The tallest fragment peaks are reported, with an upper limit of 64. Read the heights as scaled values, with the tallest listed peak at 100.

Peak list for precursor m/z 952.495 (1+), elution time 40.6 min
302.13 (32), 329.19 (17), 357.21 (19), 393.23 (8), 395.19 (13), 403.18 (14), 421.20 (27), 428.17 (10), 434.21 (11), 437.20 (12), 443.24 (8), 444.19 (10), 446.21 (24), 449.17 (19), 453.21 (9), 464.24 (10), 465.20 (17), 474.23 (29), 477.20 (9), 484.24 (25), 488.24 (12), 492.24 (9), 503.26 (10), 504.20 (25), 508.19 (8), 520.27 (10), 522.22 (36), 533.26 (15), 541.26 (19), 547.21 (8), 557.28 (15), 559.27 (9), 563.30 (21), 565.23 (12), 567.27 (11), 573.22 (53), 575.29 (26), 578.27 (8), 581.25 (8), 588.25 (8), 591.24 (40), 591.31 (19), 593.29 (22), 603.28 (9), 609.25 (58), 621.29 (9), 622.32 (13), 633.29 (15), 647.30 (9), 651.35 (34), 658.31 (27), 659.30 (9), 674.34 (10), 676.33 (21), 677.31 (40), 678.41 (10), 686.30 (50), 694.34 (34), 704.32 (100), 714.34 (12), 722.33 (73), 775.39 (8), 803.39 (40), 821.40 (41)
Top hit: TEAYGSLVL
Match probability: 99%
Close rivals: -
Cleavages seen: 6 of 8
From protein: Leucine-rich repeat-containing protein 42 (LRRC42, Q9Y546)
Taxon: Homo sapiens
Observed mass: 951.488 Da
Peak annotations: 302.13 -> b3, 357.21 -> internal GSLV, 421.20 -> internal YGSL, 437.20 -> a4, 465.20 -> b4, 504.20 -> b5-H2O, 522.22 -> b5, 581.25 -> a6, 591.24 -> b6-H2O, 609.25 -> b6, 694.34 -> a7, 704.32 -> b7-H2O, 722.33 -> b7, 803.39 -> b8-H2O, 821.40 -> b8

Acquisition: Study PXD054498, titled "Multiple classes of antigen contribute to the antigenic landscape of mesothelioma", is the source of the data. The sample is from Homo sapiens. Conditions of this sample: material: pleural effusion cells; clinical group: epithelioid malignant pleural mesothelioma; extract: HLA class I peptides (W6/32 immunoprecipitation). The peptides under study were measured in the absence of a protease digestion step. Run on Bruker Daltonics timsTOF series.